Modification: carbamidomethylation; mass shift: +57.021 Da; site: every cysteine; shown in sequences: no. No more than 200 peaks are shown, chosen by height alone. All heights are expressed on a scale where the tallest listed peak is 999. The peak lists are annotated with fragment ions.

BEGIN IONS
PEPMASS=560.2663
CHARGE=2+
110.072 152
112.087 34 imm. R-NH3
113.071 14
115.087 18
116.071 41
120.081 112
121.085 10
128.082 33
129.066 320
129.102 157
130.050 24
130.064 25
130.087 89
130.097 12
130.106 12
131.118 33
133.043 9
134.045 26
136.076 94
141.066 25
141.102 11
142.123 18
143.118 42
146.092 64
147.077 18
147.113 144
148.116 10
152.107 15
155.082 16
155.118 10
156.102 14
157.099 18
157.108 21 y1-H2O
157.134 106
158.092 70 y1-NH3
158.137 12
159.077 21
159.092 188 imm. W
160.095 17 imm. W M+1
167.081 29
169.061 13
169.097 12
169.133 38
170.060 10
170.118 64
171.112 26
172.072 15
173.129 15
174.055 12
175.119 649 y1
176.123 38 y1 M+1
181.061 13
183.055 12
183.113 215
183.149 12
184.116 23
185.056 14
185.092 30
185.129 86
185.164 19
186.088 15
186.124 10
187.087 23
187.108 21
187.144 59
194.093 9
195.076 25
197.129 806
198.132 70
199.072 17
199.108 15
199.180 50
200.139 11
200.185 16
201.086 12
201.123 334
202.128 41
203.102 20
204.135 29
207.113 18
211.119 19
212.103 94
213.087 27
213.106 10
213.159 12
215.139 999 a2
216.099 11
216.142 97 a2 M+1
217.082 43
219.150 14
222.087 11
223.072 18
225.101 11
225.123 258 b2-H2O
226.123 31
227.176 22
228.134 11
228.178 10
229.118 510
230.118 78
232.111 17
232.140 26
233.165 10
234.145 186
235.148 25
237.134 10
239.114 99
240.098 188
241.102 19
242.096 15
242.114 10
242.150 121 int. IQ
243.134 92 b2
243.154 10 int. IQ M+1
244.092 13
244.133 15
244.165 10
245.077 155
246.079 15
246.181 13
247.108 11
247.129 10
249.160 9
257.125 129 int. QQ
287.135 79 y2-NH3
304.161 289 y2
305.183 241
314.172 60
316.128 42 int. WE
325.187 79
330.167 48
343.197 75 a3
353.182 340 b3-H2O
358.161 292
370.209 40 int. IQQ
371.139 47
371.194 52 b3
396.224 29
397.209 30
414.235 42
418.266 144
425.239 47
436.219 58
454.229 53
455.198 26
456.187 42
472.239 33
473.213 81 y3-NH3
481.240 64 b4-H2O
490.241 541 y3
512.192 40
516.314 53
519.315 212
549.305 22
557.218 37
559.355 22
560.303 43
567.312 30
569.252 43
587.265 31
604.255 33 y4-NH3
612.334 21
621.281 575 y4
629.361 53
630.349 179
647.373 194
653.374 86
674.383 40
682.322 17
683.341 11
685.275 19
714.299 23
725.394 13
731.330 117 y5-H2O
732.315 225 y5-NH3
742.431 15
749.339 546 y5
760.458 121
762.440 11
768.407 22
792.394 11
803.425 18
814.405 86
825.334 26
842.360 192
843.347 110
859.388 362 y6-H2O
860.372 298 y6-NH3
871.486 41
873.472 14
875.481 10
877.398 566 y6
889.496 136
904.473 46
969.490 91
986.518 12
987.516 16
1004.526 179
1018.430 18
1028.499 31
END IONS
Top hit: EIQQMWER, probability 99%
Modifications: none
Elemental formula: C48H74N14O15S
Monoisotopic mass: 1118.5179 Da
Precursor mass error: +0.2 ppm
Share of listed intensity explained: 43%
Bonds covered: 6 of 7
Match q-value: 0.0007
From protein: Spectrin beta chain, non-erythrocytic 1 (LOC118278469, A0A9R0E5Y1)
Measured neutral mass: 1118.518 Da
Order not shown by the fragments: E1-I2

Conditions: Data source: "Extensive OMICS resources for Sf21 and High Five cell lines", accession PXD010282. Species listed for the study: Spodoptera frugiperda and Trichoplusia ni. Protease used: trypsin. Note that fragments of known charge are reported as if singly charged.